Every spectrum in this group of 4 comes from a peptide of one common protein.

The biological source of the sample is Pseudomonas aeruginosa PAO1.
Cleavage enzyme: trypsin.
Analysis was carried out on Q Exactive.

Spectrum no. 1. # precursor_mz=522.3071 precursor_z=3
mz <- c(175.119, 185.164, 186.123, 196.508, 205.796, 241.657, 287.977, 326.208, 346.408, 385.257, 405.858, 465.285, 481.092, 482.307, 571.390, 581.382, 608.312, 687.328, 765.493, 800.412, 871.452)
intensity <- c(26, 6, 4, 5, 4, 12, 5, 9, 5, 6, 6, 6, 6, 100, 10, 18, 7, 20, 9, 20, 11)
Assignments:
* 175.12 = y1
* 186.12 = internal GK
* 241.66 = y4(2+)
* 385.26 = y3
* 465.29 = y4-NH3
* 482.31 = y4
* 581.38 = y5
* 687.33 = b7
* 765.49 = y7
* 800.41 = b8
* 871.45 = b9
Possible sequences:
#1 ASGKDEVIALVPPIR	very high, 99%

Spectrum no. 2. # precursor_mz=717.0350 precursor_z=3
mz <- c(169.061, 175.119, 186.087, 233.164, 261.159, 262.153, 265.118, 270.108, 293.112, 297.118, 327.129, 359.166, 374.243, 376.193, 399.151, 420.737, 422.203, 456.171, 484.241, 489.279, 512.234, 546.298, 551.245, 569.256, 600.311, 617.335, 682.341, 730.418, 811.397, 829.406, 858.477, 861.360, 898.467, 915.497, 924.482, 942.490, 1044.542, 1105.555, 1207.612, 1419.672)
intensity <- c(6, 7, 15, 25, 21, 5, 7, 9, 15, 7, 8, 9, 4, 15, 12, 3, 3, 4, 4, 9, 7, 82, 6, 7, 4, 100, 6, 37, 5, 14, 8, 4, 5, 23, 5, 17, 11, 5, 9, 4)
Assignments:
* 175.12 = y1
* 186.09 = internal GQ
* 233.16 = a2
* 261.16 = b2
* 262.15 = y2
* 265.12 = internal YE-CO
* 270.11 = internal PGD
* 293.11 = internal YE
* 327.13 = internal GPGD
* 359.17 = y3-NH3
* 374.24 = b3
* 376.19 = y3
* 399.15 = internal PGDE
* 420.74 = y8-H2O(2+)
* 489.28 = y4
* 512.23 = internal PGDEI
* 546.30 = y5
* 600.31 = y6-NH3
* 617.34 = y6
* 730.42 = y7
* 811.40 = y15(2+)
* 829.41 = b8
* 858.48 = y8
* 898.47 = y9-NH3
* 915.50 = y9
* 924.48 = b9-H2O
* 942.49 = b9
* 1044.54 = y10
* 1105.56 = b10
* 1207.61 = y11
* 1419.67 = b13
Possible sequences:
#1 LFLGPGDEIYEGQLAGINSR	very high, 99%

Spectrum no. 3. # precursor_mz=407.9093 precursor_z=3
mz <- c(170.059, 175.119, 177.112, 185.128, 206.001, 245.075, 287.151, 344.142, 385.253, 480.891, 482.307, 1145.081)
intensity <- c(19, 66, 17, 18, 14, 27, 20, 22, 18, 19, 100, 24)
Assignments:
* 175.12 = y1
* 185.13 = internal IA
* 245.08 = b2
* 344.14 = b3
* 385.25 = y3
* 482.31 = y4
Possible sequences:
#1 DEVIALVPPIR	high, 90%

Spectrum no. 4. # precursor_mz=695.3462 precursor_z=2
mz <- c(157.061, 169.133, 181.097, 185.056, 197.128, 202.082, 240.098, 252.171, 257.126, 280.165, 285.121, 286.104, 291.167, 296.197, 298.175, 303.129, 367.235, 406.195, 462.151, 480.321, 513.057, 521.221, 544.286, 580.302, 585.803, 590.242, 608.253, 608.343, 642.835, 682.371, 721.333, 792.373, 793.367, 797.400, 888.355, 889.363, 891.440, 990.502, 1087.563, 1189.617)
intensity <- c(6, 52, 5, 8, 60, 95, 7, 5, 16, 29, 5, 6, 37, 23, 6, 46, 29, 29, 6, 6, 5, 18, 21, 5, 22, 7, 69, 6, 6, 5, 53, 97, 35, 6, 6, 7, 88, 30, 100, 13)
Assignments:
* 169.13 = internal PV-CO
* 185.06 = b2-NH3
* 197.13 = internal PV
* 202.08 = b2
* 280.17 = internal TPV-H2O
* 285.12 = b3-H2O
* 286.10 = b3-NH3
* 291.17 = y3
* 296.20 = internal PVV
* 298.18 = internal TPV
* 303.13 = b3
* 367.24 = internal PVVA
* 406.20 = y4
* 480.32 = internal PVVAI
* 521.22 = y5
* 544.29 = y11(2+)
* 580.30 = b6-H2O
* 585.80 = y12-H2O(2+)
* 590.24 = y6-H2O
* 608.25 = y6
* 721.33 = y7
* 792.37 = y8
* 891.44 = y9
* 990.50 = y10
* 1087.56 = y11
Possible sequences:
#1 SNTPVVAISDDGSK	very high, 99%

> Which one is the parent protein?
Large ribosomal subunit assembly factor BipA (typA, Q9HU67).

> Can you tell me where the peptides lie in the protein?
SNTPVVAISDDGSK (233-246), LFLGPGDEIYEGQLAGINSR (510-529), ASGKDEVIALVPPIR (548-562), DEVIALVPPIR (552-562).

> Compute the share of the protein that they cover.
Covered: 49 of 605 residues = 8%.